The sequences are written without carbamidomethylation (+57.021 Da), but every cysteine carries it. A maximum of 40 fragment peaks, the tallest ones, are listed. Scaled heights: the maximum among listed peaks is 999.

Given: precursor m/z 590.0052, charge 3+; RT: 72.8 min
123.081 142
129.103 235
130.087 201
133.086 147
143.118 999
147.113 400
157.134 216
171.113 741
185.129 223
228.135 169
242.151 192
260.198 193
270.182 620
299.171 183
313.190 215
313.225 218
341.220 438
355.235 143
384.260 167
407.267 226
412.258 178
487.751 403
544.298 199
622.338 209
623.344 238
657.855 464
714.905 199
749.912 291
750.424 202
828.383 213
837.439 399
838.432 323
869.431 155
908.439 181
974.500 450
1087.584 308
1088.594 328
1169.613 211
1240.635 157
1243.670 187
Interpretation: GLVAIAGVIHDVTDFIK
Confidence in the match: confident, 99%
Theoretical neutral mass: 1766.9931 Da
Precursor mass error: +0.4 ppm
Explained intensity: 80%
Backbone bonds with an ion: 12 of 16
Organism: Gibberella zeae
Precursor neutral mass: 1766.994 Da
Fragment ions:
129.103  y1-H2O
130.087  y1-NH3
143.118  a2
147.113  y1
157.134  internal AI-CO
171.113  b2
185.129  internal AI
228.135  internal AGV
242.151  internal IAG
260.198  y2
270.182  b3
313.190  internal AIAG
313.225  a4
341.220  b4
355.235  internal VAIA
407.267  y3
487.751  y8++
544.298  y9++
622.338  y11++
623.344  y5
657.855  y12++
749.912  y14++
837.439  y7
974.500  y8
1087.584  y9
1088.594  y9 iso1
1169.613  y10-NH3
1243.670  y11

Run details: The origin of the sample is Fusarium graminearum. Sample conditions: extract: stress granule-enriched fraction. The protein sample was treated with trypsin for digestion. MS used: Q Exactive.